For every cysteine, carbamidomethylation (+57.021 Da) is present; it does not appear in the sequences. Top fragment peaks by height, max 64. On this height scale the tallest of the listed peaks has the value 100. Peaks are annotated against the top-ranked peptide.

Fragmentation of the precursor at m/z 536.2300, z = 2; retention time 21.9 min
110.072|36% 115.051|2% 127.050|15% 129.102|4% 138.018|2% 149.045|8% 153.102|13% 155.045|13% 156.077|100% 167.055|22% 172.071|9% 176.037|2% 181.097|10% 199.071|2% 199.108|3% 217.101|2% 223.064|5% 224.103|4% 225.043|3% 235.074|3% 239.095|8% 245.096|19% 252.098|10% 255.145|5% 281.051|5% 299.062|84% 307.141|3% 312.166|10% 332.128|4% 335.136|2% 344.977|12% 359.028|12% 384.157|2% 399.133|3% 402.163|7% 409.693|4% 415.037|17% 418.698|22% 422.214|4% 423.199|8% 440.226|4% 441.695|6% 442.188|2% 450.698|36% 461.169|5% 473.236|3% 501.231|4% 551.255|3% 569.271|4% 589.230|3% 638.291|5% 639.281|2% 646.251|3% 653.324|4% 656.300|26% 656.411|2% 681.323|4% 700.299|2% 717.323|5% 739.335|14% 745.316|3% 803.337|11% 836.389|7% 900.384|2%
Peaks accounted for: y1 (156.077), y2 (255.145), y3 (312.166), y4 (440.226), y5 (569.271), y6 (656.300), y7 (803.337), y8 (900.384), y8++ (450.698), b2 (172.071), y4-H2O (422.214), y4-NH3 (423.199), y5-H2O (551.255), y6-H2O (638.291), y7-CH4SO (739.335), y8-CH4SO (836.389), y8-CH4SO++ (418.698), y8-H2O++ (441.695), y8-NH3++ (442.188), b2-NH3 (155.045), b3-NH3 (252.098), b4-NH3 (399.133), int(PM[Oxidation]-CO) (217.101), int(M[Oxidation]S) (235.074), int(PM[Oxidation]) (245.096), int(PM[Oxidation]S) (332.128), int(SEQG) (402.163), int(PM[Oxidation]SE) (461.169), int(PM[Oxidation]SEQ) (589.230), int(PM[Oxidation]SEQG) (646.251), H immonium (110.072)
Candidates:
1. GNPM[Oxidation]SEQGVH 99%
Mods: oxidation on M4; Calculated mass: 1070.4451 Da; Cleavages seen: 8 of 9; Measured neutral mass: 1070.445 Da; Residues the ladder does not order: G1-N2

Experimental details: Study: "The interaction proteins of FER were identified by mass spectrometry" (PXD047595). This sample is of Arabidopsis thaliana origin. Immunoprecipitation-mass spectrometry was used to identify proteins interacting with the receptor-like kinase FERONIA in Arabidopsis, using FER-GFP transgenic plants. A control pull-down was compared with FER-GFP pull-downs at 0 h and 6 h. Sample conditions: genotype: FER-GFP transgenic; treatment: FER-GFP pull-down. Cleaved with trypsin. Instrument: Q Exactive Plus; fragmentation: HCD.